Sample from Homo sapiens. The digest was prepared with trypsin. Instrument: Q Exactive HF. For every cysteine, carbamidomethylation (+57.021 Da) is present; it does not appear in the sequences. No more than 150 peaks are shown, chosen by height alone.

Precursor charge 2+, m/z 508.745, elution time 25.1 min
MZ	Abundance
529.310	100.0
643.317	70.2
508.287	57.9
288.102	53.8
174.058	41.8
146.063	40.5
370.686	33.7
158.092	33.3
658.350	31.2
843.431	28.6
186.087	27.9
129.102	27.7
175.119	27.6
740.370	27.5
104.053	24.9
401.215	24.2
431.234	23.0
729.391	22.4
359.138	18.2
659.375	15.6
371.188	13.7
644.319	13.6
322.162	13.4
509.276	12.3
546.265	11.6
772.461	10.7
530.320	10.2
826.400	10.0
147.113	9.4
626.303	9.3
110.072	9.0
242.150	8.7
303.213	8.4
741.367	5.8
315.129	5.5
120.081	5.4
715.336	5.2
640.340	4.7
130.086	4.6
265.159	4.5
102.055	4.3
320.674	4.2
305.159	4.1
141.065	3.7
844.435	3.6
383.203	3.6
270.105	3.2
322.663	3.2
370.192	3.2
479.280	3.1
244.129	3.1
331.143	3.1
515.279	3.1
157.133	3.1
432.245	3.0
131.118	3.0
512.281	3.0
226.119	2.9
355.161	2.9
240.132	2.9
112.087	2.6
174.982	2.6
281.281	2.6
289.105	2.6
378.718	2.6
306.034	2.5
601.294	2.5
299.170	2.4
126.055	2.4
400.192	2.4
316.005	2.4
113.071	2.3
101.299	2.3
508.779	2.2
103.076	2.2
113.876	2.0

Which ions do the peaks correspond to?
147.113: y1, 303.213: y2, 529.310: y4, 265.159: y4(2+), 658.350: y5, 729.391: y6, 843.431: y7, 174.058: b1, 288.102: b2, 359.138: b3, 129.102: y1-H2O, 130.086: y1-NH3, 512.281: y4-NH3, 640.340: y5-H2O, 320.674: y5-H2O(2+), 826.400: y7-NH3, 146.063: a1, 331.143: a3, 158.092: internal-NA-CO, 186.087: internal-NA, 315.129: internal-NAE, 383.203: internal-PER, 102.055: Imm-E, 104.053: Imm-M, 112.087: Imm-R-NH3, 289.105: b2 iso1, 844.435: y7 iso1

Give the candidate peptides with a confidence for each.
1. [Acetyl]-MNAEPERK (prob. 99%)

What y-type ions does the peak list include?
y1, y2, y4, y5, y6 and y7.

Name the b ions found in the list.
b1, b2 and b3.

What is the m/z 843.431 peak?
Ion y7 is the peak at m/z 843.431: the last 7 residues (NAEPERK), charge 1+.

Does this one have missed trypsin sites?
No cut occurred after R7, so the count is 1.